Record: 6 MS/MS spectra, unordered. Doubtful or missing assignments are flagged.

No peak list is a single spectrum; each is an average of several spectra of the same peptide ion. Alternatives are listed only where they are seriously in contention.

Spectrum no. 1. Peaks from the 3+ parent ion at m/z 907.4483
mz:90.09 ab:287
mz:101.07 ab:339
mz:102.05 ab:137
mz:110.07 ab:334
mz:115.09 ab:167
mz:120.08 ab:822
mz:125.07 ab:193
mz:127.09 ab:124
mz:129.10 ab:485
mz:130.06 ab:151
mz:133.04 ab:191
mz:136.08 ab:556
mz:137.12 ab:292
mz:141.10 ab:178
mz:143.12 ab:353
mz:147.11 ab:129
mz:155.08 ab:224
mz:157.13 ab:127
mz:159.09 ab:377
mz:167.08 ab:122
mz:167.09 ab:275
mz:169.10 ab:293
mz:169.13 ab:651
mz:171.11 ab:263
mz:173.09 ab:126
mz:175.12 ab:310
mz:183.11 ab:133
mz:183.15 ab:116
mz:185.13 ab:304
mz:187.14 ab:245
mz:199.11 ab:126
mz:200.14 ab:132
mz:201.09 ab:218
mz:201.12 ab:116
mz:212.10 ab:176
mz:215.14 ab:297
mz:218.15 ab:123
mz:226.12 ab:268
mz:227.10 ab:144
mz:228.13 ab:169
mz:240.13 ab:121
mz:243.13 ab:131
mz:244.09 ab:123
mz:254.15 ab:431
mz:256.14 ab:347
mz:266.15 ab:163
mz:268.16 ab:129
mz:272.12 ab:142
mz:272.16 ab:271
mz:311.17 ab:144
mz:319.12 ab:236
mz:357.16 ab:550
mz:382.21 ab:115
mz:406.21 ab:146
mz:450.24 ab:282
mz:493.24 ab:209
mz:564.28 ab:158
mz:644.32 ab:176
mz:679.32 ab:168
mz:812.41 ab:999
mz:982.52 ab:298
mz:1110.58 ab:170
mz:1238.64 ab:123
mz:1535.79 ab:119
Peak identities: y1 +R (175.12), y4 +GFA (450.24), y5 +H(+57.02) (644.32), y7 +PA (812.41), y9 +GL (982.52), y10 +Q (1110.58), y11 +Q (1238.64), b4 (311.17), GPA internal (226.12), PAA internal (240.13), GVP internal (254.15), GLP internal (268.16), PVC(+57.02) internal (357.16), imm. Q (101.07), imm. H (110.07), imm. F (120.08), imm. C(cam) (133.04), imm. W (159.09)
Call: GGVPVC(+57.02)WPWFGPAAQQGLPAH(+57.02)GFAR, 90%
Calculated monoisotopic mass: 2719.3230 Da
Explained intensity: 38%
Protein's organism: Escherichia coli

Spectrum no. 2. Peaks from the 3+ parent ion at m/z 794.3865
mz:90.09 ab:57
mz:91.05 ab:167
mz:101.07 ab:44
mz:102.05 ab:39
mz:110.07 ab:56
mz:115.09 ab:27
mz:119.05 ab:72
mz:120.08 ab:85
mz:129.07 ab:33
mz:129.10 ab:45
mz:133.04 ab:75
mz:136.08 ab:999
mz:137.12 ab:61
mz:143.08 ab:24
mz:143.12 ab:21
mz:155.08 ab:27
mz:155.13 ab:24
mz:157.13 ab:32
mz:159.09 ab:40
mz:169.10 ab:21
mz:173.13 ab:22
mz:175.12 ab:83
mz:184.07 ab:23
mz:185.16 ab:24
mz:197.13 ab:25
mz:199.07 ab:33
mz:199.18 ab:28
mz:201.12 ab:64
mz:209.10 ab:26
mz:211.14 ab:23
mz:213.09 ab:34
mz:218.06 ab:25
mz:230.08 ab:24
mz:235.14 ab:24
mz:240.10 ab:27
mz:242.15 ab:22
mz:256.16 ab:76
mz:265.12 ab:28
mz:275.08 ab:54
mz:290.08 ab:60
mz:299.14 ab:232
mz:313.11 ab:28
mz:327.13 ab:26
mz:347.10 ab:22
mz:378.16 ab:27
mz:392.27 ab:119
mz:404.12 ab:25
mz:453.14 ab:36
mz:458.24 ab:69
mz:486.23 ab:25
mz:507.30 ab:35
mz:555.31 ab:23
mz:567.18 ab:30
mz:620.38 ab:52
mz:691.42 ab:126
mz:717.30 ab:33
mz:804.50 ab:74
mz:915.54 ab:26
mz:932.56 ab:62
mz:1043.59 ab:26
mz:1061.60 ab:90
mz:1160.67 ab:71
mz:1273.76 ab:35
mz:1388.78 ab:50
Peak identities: y1 +K(+8.01) (155.13), y3 +R(+10.01)A (392.27), y4 +D (507.30), y5 +I (620.38), y6 +A (691.42), y7 +L (804.50), y8 +Q (932.56), y9 +E (1061.60), y10 +V (1160.67), y11 +I (1273.76), y12 +D (1388.78), b2 +YY (327.13), y1-H2O (137.12), y8-NH3 (915.54), y9-H2O (1043.59), a2 (299.14), QL internal (242.15), YVD internal (378.16), imm. Q (101.07), imm. E (102.05), imm. Y (136.08)
Call: YYGGC(+58.01)EYVDIVEQLAIDR(+10.01)AK(+8.01), 99%
Calculated monoisotopic mass: 2380.1376 Da
Explained intensity: 56%
Protein's organism: Escherichia coli

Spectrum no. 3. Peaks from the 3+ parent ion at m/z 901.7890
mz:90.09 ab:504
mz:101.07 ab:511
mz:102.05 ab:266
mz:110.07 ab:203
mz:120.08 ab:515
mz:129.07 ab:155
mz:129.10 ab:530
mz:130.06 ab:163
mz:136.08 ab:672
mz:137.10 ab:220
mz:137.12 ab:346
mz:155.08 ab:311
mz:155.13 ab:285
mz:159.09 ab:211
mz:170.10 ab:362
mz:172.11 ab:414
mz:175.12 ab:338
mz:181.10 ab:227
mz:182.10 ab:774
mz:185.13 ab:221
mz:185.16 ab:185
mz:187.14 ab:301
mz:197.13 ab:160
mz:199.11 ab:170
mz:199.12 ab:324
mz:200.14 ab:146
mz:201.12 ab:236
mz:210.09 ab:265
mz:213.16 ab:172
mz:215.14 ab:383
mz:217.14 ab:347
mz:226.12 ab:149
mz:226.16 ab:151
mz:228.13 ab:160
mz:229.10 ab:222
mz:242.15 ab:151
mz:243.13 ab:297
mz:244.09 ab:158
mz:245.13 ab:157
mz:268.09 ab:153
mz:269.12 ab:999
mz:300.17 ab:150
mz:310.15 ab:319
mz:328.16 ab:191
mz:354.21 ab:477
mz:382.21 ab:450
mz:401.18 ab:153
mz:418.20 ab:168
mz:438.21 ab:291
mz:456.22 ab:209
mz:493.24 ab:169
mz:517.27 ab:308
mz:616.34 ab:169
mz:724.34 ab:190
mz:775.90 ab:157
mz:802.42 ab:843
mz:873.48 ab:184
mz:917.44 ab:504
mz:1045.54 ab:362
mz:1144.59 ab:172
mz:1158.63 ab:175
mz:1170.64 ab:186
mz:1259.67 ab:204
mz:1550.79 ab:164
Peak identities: y1 +R (175.12), y3 +NE (418.20), y4 +V (517.27), y5 +V (616.34), y6 +W (802.42), y7 +D (917.44), y8 +K (1045.54), y9 +L (1158.63), y10 +T (1259.67), y13 +GAY (1550.79), y13(2+) (775.90), y3-NH3 (401.18), PGN internal (269.12), PGNI internal (382.21), imm. Q (101.07), imm. E (102.05), imm. Y (136.08), imm. W (159.09)
Call: (+42.01)-WTQPGNIVTNGAYTLKDWVVNER, 99%
Calculated monoisotopic mass: 2702.3453 Da
Explained intensity: 36%
Protein's organism: Escherichia coli

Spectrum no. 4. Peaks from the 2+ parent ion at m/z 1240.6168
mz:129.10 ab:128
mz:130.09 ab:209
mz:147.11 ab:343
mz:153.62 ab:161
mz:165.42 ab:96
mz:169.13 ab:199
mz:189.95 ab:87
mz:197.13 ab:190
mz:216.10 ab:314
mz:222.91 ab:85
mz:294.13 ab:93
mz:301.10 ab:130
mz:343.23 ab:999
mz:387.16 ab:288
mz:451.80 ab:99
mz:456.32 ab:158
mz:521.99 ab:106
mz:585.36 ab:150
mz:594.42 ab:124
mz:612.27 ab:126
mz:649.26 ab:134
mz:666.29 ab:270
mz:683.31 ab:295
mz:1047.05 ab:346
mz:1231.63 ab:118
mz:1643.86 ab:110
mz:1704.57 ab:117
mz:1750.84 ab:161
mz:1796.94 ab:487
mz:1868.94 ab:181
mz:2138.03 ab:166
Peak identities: y1 +K (147.11), y3 +PV (343.23), y4 +L (456.32), y5 +E (585.36), y15 (1643.86), y18 +APG (1868.94), b2 +NT (216.10), b4 +GN (387.16), b6 +PQ (612.27), b7 +A (683.31), b21 (2138.03), y1-H2O (129.10), y1-NH3 (130.09), b7-NH3 (666.29), precursor-H2O(2+) (1231.63), PV-CO internal (169.13), PV internal (197.13)
Call: NTGNPQAPGTLIGASR(+0.98)DEDELPVK, 70% or NTGNPQ(+0.98)APGTLIGASRDEDELPVK, 10% or NTGN(+0.98)PQAPGTLIGASRDEDELPVK, 5%
The fragments leave the site open.
Protein's organism: Escherichia coli

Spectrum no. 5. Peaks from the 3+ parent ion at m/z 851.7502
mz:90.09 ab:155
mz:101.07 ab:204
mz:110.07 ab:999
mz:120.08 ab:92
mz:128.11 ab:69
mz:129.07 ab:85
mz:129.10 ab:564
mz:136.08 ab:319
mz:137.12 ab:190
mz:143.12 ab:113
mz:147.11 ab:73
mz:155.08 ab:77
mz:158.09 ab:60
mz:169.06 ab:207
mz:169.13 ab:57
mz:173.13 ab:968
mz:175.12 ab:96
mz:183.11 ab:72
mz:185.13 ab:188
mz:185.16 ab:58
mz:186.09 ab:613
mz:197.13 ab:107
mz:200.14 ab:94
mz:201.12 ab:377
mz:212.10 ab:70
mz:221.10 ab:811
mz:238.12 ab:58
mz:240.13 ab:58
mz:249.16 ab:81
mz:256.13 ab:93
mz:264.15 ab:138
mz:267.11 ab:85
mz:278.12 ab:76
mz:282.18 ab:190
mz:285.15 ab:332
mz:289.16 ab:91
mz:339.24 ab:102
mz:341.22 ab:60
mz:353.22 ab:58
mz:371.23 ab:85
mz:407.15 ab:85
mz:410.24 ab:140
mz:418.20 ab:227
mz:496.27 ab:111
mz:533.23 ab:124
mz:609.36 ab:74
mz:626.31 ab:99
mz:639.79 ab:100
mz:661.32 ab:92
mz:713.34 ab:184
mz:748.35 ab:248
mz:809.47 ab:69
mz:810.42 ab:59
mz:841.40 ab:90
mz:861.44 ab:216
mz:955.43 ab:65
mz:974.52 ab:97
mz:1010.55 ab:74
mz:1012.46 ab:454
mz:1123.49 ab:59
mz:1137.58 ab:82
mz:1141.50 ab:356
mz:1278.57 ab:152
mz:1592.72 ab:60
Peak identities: y12(2+) (748.35), b2 +SI (201.12), b4 +IG (371.23), y13-NH3 (1592.72), b2-H2O (183.11), b4-H2O (353.22), a2 (173.13), imm. Q (101.07), imm. H (110.07)
Call: SIIGLMIESNIH(+57.02)EGNQSSEQPR(+57.02), 25% or SIIGLMIESNIHEGNQSSE(+57.02)QPR(+57.02), 10% or SIIGLM(+57.02)IESNIHEGNQSSEQPR(+57.02), 10% or SIIGLMIESNIHE(+57.02)GNQSSEQPR(+57.02), 10%
The fragments leave the site open.

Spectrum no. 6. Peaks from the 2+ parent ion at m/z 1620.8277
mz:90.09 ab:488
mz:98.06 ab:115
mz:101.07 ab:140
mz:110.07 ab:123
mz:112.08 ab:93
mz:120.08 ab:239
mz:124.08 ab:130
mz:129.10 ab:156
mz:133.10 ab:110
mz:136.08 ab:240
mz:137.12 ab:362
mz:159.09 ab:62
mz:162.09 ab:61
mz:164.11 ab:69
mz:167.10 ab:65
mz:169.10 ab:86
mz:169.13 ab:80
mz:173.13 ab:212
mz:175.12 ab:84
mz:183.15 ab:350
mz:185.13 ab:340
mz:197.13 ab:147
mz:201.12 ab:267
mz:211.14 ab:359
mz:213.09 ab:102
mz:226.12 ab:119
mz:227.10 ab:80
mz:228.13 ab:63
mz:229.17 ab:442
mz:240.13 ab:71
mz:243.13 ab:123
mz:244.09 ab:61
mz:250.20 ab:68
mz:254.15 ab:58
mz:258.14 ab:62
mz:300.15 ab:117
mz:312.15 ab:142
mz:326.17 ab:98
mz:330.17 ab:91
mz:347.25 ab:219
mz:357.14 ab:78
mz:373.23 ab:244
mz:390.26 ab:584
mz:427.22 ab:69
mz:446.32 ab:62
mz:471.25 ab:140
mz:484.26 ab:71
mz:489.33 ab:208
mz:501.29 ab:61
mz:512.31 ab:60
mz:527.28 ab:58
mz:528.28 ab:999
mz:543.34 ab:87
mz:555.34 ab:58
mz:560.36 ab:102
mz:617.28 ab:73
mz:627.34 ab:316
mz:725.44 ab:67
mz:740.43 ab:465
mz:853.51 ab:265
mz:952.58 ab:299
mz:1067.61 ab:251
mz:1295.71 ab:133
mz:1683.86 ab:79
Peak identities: b2 +SI (201.12), b3 +E (330.17), b4 +P (427.22), b3-H2O (312.15), a2 (173.13), imm. Q (101.07)
Call: SIEPLK(+43.99)VALQD(+43.99)AGLSVSDIDDVILVGGQTR(+43.99), 60%

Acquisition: This one is from Escherichia coli. Method used for fragmentation: HCD.